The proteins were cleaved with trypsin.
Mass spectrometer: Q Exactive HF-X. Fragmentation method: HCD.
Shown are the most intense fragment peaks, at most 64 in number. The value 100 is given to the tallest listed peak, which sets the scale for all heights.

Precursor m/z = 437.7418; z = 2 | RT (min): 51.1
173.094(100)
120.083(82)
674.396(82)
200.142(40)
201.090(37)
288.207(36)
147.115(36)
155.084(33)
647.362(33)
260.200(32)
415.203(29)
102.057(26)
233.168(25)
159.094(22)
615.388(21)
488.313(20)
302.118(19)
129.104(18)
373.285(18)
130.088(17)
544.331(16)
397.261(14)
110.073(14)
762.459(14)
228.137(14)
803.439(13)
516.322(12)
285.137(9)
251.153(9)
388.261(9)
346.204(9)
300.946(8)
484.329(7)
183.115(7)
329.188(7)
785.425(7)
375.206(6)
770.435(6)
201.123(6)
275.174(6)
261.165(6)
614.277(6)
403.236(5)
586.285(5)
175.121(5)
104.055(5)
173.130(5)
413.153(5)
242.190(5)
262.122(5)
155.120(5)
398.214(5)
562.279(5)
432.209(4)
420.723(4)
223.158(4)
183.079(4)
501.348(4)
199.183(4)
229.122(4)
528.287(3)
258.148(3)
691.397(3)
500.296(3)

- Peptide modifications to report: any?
  No, none to report.

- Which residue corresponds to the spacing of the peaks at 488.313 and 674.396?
  The match is tryptophan (W): gap 186.083, residue mass 186.079.

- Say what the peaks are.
  147.115 -> y1 +K | 260.200 -> y2 +L | 373.285 -> y3 +L | 488.313 -> y4 +D | 674.396 -> y5 +W | 803.439 -> y6 +E | 201.090 -> b2 +AE | 129.104 -> y1-H2O | 130.088 -> y1-NH3 | 242.190 -> y2-H2O | 329.188 -> y5-NH3²⁺ | 785.425 -> y6-H2O | 183.079 -> b2-H2O | 173.094 -> a2 | 415.203 -> int WDL | 528.287 -> int WDLL | 102.057 -> imm(E) | 159.094 -> imm(W)

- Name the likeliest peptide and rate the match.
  {"AEWDLLK": "very high, 99%"}

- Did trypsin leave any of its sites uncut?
  No.

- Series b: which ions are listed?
  b2.